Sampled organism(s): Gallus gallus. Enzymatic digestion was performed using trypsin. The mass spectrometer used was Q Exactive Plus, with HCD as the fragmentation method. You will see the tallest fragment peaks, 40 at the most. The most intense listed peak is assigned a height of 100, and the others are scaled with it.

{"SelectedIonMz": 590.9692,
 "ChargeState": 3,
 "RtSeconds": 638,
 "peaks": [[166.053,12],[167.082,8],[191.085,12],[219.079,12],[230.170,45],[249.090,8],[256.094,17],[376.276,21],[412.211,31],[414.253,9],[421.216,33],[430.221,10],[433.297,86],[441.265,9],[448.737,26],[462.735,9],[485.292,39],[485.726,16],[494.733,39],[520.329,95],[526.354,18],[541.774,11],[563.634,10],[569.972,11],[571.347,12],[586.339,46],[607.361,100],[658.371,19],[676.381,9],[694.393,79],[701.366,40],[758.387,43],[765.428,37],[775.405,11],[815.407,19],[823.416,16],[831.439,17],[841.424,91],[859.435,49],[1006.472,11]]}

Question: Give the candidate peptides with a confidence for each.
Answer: [TMT6plex]-PSATN[Deamidated]GTM[Oxidation]ASSSGK[TMT6plex]
How sure: very high

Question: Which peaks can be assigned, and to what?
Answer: 191.085 (int M[Oxidation]A-28); 219.079 (int M[Oxidation]A); 230.170 (whole tag); 249.090 (int TM[Oxidation]); 376.276 (y(1)); 414.253 (b(2)); 433.297 (y(2)); 485.292 (b(3)); 520.329 (y(3)); 586.339 (b(4)); 607.361 (y(4)); 676.381 (y(5)-18); 694.393 (y(5)); 701.366 (b(5)); 758.387 (b(6)); 765.428 (y(6)); 831.439 (a(7)); 841.424 (b(7)-18); 859.435 (b(7)); 1006.472 (b(8))

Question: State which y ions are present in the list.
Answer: y1, y2, y3, y4, y5 and y6.

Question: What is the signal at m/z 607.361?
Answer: Ion: y(4). m/z: 607.361. Corresponds to the last 4 residues (SSGK), charge 1+.